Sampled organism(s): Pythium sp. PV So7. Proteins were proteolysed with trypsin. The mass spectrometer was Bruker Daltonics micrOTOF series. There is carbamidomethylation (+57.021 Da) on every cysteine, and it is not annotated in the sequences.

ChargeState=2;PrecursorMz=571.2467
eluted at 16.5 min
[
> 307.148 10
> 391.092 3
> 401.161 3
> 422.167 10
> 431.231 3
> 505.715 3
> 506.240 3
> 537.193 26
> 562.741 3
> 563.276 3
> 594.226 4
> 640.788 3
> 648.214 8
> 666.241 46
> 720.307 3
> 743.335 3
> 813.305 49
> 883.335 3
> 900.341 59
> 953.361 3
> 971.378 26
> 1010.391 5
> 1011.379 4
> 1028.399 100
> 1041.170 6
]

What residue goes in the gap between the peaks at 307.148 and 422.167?
Spacing 115.019 -> aspartate (D), residue mass 115.027.

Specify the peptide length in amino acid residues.
It contains 10 residues.

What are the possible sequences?
LGASFEDDCK, very strong, 99%

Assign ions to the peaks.
y_9 1028.399, y_7 900.341, y_6 813.305, y_5 666.241, y_8 971.378, y_4 537.193, y_2 307.148, y_3 422.167, y_9-H2O 1010.391, y_9-NH3 1011.379, y_8-H2O 953.361, precursor-NH3^2 562.741, int DDC 391.092, b_7 720.307

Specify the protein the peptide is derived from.
Elicitin (P43SY_003511, A0AAD5LSZ2, Pythium insidiosum), residues 98 to 107.

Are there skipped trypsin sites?
No.